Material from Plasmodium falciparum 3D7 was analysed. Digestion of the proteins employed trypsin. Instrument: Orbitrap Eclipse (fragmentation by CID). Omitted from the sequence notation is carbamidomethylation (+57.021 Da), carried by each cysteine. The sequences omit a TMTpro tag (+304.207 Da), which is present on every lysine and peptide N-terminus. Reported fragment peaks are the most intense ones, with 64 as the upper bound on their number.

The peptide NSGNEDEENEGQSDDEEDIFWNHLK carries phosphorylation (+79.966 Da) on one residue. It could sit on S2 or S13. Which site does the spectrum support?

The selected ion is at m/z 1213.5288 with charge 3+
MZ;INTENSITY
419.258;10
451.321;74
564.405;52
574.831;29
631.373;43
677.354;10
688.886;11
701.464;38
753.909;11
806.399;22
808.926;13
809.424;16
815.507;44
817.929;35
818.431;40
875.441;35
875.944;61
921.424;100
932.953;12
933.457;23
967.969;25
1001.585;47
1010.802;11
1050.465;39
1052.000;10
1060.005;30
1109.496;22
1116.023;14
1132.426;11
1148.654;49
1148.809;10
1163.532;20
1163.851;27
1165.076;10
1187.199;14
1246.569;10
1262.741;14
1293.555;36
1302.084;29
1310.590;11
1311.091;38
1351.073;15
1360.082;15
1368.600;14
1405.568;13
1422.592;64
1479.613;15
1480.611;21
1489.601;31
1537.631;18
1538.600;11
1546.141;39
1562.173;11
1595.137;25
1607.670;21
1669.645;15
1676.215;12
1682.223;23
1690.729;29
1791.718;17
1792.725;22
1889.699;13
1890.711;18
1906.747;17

The peptide is NSGNEDEENEGQS[Phospho]DDEEDIFWNHLK, with the modification on S13. The site that agrees with b6 at 921.424, b7 at 1050.465 and b10 at 1422.592 is S13 and not S2.

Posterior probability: 0.99
Explained peaks: y1 451.321, y2 564.405, y3 701.464, y4 815.507, y5 1001.585, y6 1148.654, y6 2+ 574.831, y7 2+ 631.373, y8 2+ 688.886, y10 2+ 817.929, y11 2+ 875.441, y12 2+ 932.953, b1 419.258, b4 677.354, b5 806.399, b6 921.424, b7 1050.465, b9 1293.555, b10 1422.592, b11 1479.613, b12 1607.670, b14 1889.699, y10-H2O 2+ 808.926, y15-H3PO4 2+ 1060.005, y19-H3PO4 2+ 1310.590, y19-NH3 2+ 1351.073, b10-NH3 1405.568, b14-H3PO4 1791.718, b15-H3PO4 1906.747, y10-H2O 2+ M+1 809.424, y10 2+ M+1 818.431, y11 2+ M+1 875.944, y12 2+ M+1 933.457, b11 M+1 1480.611, b14-H3PO4 M+1 1792.725, b14 M+1 1890.711